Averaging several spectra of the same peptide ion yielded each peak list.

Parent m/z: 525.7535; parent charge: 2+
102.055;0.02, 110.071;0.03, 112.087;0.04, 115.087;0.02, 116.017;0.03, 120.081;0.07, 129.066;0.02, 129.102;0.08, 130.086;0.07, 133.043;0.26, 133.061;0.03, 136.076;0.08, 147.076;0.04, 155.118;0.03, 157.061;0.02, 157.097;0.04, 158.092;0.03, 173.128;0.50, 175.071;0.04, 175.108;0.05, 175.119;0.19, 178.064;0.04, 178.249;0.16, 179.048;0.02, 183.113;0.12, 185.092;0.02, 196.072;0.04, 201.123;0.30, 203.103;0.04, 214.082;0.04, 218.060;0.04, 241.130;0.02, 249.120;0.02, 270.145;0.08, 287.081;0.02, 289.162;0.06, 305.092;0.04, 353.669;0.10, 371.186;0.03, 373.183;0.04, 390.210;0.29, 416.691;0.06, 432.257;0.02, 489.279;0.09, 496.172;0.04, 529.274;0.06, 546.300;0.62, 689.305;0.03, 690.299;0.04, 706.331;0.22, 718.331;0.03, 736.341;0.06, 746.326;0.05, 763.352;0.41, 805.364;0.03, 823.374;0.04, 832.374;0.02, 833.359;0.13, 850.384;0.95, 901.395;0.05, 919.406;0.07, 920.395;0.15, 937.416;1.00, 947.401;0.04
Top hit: ISSGC(cam)GVTRN [0.99]
Modified residues: carbamidomethylation on C5
Formula: C40H71N15O16S
Theoretical neutral mass: 1049.4924 Da
Matched intensity: 81%
Organism: Homo sapiens
Residues whose order the peaks leave open: none
Matched peaks:
| m/z | ion |
|---|---|
| 112.087 | R-NH3 immonium |
| 129.102 | GV-CO internal |
| 133.043 | C(cam) immonium |
| 133.061 | y1 |
| 147.076 | SS-CO internal |
| 157.061 | SS-H2O internal |
| 157.097 | GV internal |
| 173.128 | a2 |
| 175.071 | SS internal |
| 183.113 | b2-H2O |
| 201.123 | b2 |
| 218.060 | GC(cam) internal |
| 270.145 | b3-H2O |
| 287.081 | SGC(cam)-H2O internal |
| 289.162 | y2 |
| 305.092 | SGC(cam) internal |
| 353.669 | y6++ |
| 373.183 | y3-NH3 |
| 390.210 | y3 |
| 416.691 | y8-H2O++ |
| 489.279 | y4 |
| 529.274 | y5-NH3 |
| 546.300 | y5 |
| 689.305 | y6-NH3 |
| 706.331 | y6 |
| 746.326 | y7-NH3 |
| 763.352 | y7 |
| 832.374 | y8-H2O |
| 833.359 | y8-NH3 |
| 850.384 | y8 |
| 919.406 | y9-H2O |
| 920.395 | y9-NH3 |
| 937.416 | y9 |

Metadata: Taxon: Homo sapiens. Fragmentation = HCD.